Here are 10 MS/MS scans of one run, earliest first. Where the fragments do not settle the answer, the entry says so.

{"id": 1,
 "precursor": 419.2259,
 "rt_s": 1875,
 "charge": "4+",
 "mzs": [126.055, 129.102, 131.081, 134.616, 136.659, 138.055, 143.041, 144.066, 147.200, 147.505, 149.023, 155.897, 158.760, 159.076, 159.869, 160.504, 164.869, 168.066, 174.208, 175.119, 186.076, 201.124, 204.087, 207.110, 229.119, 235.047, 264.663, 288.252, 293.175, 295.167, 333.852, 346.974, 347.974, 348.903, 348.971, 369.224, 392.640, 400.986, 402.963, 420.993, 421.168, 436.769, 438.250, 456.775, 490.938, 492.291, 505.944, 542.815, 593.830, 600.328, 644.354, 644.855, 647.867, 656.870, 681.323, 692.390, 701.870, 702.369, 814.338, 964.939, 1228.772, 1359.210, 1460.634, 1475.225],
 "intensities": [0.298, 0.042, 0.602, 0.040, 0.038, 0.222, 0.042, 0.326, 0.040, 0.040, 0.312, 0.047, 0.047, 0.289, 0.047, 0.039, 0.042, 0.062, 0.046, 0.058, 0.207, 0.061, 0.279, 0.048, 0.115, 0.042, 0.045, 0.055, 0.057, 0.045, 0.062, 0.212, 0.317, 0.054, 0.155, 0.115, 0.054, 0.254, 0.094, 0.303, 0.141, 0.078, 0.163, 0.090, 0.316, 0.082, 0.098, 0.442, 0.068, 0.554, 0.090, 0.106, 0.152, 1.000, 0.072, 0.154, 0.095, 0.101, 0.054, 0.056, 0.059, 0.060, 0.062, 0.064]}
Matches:
* SALDTAARSTKPPR with O-linked sugar of composition HexNAc1 (+203.079 Da); the site is not settled (highly likely, 90%)
Assigned peaks:
656.87	y12++
131.08	a2
600.33	b12++
542.82	y10++
144.07	HexNAc fragment
490.94	Y0+++
159.08	b2
204.09	HexNAc
138.06	HexNAc fragment
186.08	HexNAc-H2O
438.25	y12+++
692.39	y13++
647.87	y12-H2O++
369.22	y3
229.12	internal-LD
456.78	y8++
492.29	y9++
168.07	HexNAc-2H2O
201.12	internal-LD-CO
175.12	y1

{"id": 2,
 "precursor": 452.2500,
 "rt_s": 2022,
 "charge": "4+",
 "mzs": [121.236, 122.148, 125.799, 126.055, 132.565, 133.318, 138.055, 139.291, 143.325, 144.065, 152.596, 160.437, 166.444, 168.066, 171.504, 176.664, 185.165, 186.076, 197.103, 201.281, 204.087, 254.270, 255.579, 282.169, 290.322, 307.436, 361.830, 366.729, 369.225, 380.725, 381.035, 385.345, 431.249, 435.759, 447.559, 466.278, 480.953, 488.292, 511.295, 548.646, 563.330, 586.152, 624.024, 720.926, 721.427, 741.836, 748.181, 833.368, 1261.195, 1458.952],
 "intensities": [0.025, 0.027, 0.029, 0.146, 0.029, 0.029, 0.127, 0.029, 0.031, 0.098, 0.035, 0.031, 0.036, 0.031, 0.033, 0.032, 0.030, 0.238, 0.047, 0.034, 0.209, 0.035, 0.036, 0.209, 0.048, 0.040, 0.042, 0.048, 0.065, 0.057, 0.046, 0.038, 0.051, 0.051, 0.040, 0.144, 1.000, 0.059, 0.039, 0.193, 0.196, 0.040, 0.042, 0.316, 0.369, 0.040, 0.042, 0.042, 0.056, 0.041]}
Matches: not identified

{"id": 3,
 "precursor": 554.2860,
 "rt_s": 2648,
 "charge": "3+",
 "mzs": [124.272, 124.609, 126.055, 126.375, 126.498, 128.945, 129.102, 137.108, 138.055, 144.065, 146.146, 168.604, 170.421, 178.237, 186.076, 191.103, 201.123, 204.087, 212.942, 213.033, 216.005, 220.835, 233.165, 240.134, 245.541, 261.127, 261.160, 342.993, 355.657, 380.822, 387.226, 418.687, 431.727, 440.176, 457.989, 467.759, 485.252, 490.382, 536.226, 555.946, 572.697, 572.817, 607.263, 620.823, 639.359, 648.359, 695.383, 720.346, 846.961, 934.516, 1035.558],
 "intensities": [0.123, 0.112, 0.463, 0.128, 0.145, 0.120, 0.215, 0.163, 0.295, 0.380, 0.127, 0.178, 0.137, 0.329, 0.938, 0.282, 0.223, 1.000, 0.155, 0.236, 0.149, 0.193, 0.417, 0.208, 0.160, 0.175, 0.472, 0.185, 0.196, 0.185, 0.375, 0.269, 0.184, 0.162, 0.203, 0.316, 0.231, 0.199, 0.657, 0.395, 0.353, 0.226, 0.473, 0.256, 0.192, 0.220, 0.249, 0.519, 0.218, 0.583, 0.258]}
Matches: unassigned

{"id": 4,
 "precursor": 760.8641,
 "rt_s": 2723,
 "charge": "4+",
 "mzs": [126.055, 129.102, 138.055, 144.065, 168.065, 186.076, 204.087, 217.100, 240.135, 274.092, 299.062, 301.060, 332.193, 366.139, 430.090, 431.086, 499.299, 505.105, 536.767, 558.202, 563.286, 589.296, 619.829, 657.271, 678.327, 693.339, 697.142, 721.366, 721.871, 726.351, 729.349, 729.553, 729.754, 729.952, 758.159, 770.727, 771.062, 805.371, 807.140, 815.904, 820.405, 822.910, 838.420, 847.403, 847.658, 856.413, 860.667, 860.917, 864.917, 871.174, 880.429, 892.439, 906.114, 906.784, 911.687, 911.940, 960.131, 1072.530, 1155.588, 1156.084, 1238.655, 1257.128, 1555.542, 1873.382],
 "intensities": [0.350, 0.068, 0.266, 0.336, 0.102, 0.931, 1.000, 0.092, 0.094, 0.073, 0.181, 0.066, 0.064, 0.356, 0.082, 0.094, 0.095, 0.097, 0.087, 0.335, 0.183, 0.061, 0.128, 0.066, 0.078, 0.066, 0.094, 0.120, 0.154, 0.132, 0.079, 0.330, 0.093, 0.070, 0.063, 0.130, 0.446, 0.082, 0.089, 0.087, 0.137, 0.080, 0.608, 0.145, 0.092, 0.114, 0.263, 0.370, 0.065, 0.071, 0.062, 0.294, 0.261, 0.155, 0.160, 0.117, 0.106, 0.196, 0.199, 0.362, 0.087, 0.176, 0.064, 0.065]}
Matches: unassigned

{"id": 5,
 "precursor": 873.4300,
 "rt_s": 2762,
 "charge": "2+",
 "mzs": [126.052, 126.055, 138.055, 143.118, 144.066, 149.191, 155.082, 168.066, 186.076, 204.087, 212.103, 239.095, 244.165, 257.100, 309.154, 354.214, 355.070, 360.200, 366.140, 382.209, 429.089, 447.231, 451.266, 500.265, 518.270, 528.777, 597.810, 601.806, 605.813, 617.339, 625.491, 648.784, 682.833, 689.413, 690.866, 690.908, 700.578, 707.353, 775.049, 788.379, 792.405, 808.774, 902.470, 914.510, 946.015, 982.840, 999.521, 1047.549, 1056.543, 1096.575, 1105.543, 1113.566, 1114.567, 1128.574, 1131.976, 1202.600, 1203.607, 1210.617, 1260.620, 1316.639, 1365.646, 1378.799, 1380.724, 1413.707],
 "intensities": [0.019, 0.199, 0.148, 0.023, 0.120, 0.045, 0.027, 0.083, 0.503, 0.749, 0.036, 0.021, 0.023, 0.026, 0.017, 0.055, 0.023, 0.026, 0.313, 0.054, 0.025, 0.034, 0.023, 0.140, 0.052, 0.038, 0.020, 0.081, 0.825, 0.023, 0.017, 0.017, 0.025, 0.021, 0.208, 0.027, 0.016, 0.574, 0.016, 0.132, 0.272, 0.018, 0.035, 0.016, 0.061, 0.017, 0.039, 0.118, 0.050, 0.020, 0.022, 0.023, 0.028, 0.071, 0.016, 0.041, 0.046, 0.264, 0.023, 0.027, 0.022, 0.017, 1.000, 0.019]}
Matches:
* GLPGGPPSTVASGAGR with O-linked sugar of composition HexNAc1Hex1 (+365.132 Da); the site is not settled (highly likely, 90%)
Assigned peaks:
1380.72	Y0
605.81	y14++
204.09	HexNAc
186.08	HexNAc-H2O
366.14	HexHexNAc
792.41	Y1++
1210.62	y14
690.87	Y0++
138.06	HexNAc fragment
500.27	y11++
144.07	HexNAc fragment
168.07	HexNAc-2H2O
354.21	a5
382.21	b5
518.27	y6
1056.54	y12
999.52	y11
528.78	y12++
212.10	internal-PGG
902.47	y10
447.23	y5
1114.57	y13 13C
155.08	internal-PG
360.20	y4
143.12	a2
1113.57	y13
617.34	y7
309.15	internal-PGGP

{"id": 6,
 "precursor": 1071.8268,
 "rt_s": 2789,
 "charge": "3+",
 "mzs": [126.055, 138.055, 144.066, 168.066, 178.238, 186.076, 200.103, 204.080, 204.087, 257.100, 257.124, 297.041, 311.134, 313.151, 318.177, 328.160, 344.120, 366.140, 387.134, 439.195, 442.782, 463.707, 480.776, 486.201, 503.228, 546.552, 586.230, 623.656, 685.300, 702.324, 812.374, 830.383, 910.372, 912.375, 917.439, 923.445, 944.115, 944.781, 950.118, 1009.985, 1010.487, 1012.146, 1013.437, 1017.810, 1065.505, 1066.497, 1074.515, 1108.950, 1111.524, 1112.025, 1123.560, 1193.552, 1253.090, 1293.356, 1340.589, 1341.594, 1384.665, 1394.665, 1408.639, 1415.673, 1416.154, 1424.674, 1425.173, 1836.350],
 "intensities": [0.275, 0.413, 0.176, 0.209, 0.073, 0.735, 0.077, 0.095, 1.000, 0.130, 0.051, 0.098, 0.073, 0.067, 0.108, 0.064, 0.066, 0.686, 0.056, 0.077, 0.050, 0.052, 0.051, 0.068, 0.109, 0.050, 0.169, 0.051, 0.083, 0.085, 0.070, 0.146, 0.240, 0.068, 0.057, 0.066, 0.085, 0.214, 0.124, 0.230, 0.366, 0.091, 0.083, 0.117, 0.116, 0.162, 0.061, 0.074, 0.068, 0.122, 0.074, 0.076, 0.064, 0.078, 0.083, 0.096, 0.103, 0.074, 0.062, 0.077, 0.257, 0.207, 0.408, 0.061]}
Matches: no reliable match

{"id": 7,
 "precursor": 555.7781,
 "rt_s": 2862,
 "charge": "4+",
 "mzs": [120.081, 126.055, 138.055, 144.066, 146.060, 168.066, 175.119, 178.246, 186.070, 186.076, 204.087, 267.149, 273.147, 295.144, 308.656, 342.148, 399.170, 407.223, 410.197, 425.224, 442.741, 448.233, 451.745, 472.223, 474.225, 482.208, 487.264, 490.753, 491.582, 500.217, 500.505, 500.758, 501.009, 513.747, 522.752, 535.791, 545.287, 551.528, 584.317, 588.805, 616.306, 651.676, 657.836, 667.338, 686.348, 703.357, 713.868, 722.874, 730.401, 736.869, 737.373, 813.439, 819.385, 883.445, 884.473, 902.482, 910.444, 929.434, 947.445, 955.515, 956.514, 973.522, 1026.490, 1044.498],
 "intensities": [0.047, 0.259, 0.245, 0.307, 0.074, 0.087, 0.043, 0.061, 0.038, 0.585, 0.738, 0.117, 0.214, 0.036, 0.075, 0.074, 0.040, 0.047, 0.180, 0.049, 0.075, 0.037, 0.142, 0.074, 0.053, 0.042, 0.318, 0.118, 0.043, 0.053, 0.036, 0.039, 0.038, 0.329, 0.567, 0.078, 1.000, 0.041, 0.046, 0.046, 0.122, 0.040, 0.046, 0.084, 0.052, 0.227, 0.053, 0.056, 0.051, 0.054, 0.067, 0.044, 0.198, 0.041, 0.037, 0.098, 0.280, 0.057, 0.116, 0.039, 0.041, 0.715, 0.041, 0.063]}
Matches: unidentified

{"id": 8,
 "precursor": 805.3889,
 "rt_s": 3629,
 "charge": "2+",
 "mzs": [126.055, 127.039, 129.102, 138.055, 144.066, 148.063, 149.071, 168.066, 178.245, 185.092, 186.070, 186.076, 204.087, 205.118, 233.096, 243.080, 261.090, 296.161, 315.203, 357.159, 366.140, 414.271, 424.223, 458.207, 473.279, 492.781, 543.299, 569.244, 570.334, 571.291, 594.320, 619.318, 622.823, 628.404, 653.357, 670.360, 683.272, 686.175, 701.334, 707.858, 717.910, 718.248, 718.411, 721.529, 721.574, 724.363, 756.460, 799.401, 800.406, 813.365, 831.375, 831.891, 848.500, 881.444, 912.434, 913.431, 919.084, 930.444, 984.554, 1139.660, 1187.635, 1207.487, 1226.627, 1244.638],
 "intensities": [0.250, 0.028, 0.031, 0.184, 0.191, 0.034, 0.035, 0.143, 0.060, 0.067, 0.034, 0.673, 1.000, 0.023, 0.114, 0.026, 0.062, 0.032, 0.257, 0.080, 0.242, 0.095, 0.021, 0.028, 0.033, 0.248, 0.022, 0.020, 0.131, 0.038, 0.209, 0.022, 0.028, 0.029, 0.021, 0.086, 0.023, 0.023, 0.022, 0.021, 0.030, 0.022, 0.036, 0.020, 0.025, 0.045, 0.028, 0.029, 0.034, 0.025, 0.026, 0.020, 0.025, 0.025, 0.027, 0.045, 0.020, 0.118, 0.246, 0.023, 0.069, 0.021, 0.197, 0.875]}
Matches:
* EMPMQT(+365.13)LVPAK (highly likely, 90%)
Monoisotopic mass: 1608.7627 Da
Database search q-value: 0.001
From protein: Prosaposin (PSAP, P07602)
Species: Homo sapiens
Assigned peaks:
204.09	HexNAc
1244.64	Y0
186.08	HexNAc-H2O
315.20	y3
492.78	y9++
984.55	y9
366.14	HexHexNAc
144.07	HexNAc fragment
138.06	HexNAc fragment
168.07	HexNAc-2H2O
930.44	b8
233.10	a2
414.27	y4
670.36	internal-PMQTLV
357.16	internal-PMQ
261.09	b2
724.36	Y1++
571.29	internal-PMQTL
129.10	y1-H2O
628.40	y6
622.82	Y0++
458.21	internal-PMQT
756.46	y7
912.43	b8-H2O
831.38	b7
243.08	b2-H2O
813.37	b7-H2O

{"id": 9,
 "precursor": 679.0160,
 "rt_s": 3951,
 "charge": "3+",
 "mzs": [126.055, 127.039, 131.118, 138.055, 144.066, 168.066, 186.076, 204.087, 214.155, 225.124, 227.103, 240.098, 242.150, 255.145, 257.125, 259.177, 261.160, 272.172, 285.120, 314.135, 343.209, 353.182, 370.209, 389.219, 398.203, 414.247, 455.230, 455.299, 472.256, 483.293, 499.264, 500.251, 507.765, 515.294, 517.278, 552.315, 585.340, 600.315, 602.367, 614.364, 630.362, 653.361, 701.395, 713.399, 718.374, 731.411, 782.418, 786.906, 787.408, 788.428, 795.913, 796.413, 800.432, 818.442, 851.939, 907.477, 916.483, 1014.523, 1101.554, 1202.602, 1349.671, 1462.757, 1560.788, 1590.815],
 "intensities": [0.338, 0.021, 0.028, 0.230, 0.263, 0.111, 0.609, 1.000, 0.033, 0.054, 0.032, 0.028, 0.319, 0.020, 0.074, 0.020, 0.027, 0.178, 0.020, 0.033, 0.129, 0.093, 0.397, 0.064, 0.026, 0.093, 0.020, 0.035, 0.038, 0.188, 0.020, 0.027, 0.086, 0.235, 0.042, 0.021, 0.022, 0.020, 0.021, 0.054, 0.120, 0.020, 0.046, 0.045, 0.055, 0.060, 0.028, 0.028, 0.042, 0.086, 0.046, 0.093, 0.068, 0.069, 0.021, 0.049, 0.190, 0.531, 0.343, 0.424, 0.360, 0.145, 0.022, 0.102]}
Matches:
* IQQLFTSPESSVTAAPR and O-linked sugar of composition HexNAc1 (+203.079 Da), position not fixed by the fragments (highly likely, 90%)
Assigned peaks:
204.09	HexNAc
186.08	HexNAc-H2O
1014.52	y10
1202.60	y12
370.21	b3
1349.67	y13
1101.55	y11
242.15	b2
144.07	HexNAc fragment
515.29	y5
138.06	HexNAc fragment
916.48	Y0++
483.29	b4
272.17	y2
1462.76	y14
343.21	y3
630.36	b5
168.07	HexNAc-2H2O
1590.82	y15
353.18	b3-NH3
414.25	y4
788.43	y8
507.77	y10++
257.13	internal-QQ
818.44	b7
800.43	b7-H2O
389.22	internal-QLF
731.41	b6
614.36	y6
225.12	b2-NH3
701.40	y7
795.91	y15++
713.40	b6-H2O
787.41	y15-H2O++ 13C
517.28	internal-QQLF
455.30	a4
314.14	internal-SPE
214.16	a2
227.10	internal-PE
786.91	y15-H2O++
261.16	internal-LF
1560.79	b15
602.37	a5
255.15	y2-NH3

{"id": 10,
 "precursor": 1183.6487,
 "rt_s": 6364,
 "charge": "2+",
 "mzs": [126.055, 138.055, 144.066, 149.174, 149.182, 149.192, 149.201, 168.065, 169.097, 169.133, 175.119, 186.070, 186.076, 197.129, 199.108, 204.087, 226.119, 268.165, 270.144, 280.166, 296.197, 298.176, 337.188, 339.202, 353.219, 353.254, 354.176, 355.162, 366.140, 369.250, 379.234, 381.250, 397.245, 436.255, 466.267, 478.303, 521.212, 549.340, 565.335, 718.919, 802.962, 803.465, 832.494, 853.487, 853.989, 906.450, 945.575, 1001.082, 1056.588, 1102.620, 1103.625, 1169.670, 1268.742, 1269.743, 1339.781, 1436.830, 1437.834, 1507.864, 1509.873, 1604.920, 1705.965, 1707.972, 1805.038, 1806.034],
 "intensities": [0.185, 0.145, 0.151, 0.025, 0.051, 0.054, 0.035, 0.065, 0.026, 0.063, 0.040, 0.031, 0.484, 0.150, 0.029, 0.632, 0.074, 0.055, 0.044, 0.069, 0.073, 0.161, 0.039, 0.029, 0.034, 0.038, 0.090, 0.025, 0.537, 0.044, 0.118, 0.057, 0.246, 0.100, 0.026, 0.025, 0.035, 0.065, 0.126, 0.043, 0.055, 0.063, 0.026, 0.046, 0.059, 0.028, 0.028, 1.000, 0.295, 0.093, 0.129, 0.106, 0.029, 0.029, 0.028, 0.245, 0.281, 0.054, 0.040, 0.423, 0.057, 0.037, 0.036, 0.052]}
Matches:
* VPVT(+365.13)PAPAVIPILVIAC(+57.02)DR (highly likely, 90%)
Monoisotopic mass: 2365.2815 Da
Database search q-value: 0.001
From protein: Alpha-1,3-mannosyl-glycoprotein 2-beta-N-acetylglucosaminyltransferase (MGAT1, P26572)
Species: Homo sapiens
Assigned peaks:
1001.08	Y0++
204.09	HexNAc
366.14	HexHexNAc
186.08	HexNAc-H2O
1604.92	y15
1056.59	y9
1437.83	y13 13C
397.25	b4
1436.83	y13
298.18	internal-PVT
144.07	HexNAc fragment
197.13	b2
138.06	HexNAc fragment
565.34	b6
379.23	b4-H2O
1169.67	y10
436.26	internal-PAPAV
1102.62	Y1++
296.20	b3
280.17	internal-PVT-H2O
549.34	internal-PAPAVI
168.07	HexNAc-2H2O
169.13	a2
803.47	y15++ 13C
853.99	y16++ 13C
381.25	internal-PAVI
1705.97	y16
802.96	y15++
268.17	internal-PAV
1507.86	y14
1806.03	y17 13C
853.49	y16++
369.25	a4
270.14	internal-TPA
718.92	y13++
175.12	y1
337.19	internal-PAPA
1805.04	y17
521.21	y4
199.11	internal-TP
339.20	internal-APAV
1269.74	y11 13C
1268.74	y11
945.58	b10
1339.78	y12
832.49	b9
169.10	internal-PA
466.27	internal-PVTPA
478.30	internal-PAVIP

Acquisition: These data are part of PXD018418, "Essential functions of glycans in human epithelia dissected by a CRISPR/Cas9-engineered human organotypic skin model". The sample material stems from Homo sapiens. Human N/TERT-1 keratinocytes, used to build CRISPR/Cas9-engineered organotypic skin tissues, were profiled for O-GalNAc glycoproteome. Digests were desialylated, enriched by Jacalin lectin weak affinity chromatography and fractionated at high pH before ETD/HCD analysis. Cell lysis in RapiGest, reduction/alkylation, trypsin/chymotrypsin/Glu-C digestion, C18 cleanup, neuraminidase, Jacalin LWAC enrichment of O-GalNAc glycopeptides, high-pH reversed-phase fractionation; Orbitrap Fusion Lumos with ETD/HCD. Digested with trypsin. Instrument = Orbitrap Fusion Lumos.